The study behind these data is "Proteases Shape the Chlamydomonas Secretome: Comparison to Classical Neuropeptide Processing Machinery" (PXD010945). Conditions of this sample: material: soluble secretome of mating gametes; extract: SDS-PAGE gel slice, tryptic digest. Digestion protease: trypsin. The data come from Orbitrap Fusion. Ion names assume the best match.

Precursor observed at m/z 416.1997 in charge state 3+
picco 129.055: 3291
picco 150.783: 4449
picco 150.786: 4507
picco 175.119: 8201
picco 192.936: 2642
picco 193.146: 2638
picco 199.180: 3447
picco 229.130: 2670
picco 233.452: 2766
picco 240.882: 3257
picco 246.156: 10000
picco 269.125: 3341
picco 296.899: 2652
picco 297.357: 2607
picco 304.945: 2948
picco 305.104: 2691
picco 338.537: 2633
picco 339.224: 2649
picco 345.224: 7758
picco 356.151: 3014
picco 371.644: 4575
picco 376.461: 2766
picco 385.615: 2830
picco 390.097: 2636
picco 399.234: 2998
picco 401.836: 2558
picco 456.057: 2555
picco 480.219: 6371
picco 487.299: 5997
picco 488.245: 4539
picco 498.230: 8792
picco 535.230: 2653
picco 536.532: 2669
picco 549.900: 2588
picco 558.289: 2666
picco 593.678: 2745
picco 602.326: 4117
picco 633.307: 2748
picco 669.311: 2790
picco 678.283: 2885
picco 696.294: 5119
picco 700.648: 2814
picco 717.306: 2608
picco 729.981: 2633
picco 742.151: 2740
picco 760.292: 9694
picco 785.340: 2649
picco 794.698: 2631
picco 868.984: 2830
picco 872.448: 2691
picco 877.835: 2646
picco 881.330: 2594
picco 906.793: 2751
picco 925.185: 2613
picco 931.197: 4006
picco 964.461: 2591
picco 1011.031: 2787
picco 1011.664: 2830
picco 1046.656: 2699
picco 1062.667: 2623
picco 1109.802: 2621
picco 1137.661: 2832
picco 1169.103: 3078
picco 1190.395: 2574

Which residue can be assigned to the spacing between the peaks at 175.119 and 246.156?
The residue mass of alanine (A) is 71.037, which matches the gap of 71.037.

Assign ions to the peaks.
mz,ion
175.119,y1
229.130,y2-NH3
246.156,y2
269.125,b2-NH3
345.224,y3
371.644,b6-H2O++
399.234,y4-NH3
480.219,b4-H2O
487.299,y5
498.230,b4
602.326,y6
696.294,b6-CH4SO
760.292,b6

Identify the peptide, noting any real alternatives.
ERPDM(ox)DAAVAR
Certainty: confident